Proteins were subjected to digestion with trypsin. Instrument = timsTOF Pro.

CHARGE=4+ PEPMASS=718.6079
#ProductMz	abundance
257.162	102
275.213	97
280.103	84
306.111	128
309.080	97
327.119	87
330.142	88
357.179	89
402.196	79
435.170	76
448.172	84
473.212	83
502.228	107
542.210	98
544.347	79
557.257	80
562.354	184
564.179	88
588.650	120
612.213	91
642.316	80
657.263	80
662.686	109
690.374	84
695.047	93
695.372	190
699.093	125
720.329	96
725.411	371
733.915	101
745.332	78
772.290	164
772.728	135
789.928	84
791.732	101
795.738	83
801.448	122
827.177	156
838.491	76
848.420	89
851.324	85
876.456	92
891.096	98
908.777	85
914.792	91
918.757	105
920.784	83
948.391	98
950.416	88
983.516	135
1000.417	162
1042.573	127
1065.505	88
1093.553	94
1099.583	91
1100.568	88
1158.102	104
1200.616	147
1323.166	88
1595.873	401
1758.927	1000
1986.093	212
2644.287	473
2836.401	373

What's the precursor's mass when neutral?
2870.402 Da; that is (m/z − 1.00728) times 4.

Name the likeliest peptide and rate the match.
INMNSNDPNLYEVQKGDTLYSISKK, probability 99%

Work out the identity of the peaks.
{"562.354": "y5", "725.411": "y6", "838.491": "y7", "733.915": "y13^2+", "1595.873": "y14", "1758.927": "y15", "1986.093": "y17", "662.686": "y17^3+", "695.047": "y18^3+", "1099.583": "y19^2+", "2644.287": "y23", "473.212": "b4", "1000.417": "b9", "544.347": "y5-18", "789.928": "y14-17^2+", "657.263": "b6-17", "772.290": "b7-17", "1065.505": "b19-17^2+", "257.162": "QK internal", "357.179": "EVQ internal", "402.196": "KGDT internal"}

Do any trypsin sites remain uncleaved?
2 skipped, after K15 and K24.

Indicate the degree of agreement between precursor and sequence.
Error -3.3 ppm vs. calculated m/z 718.6103.

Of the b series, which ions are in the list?
b4 and b9.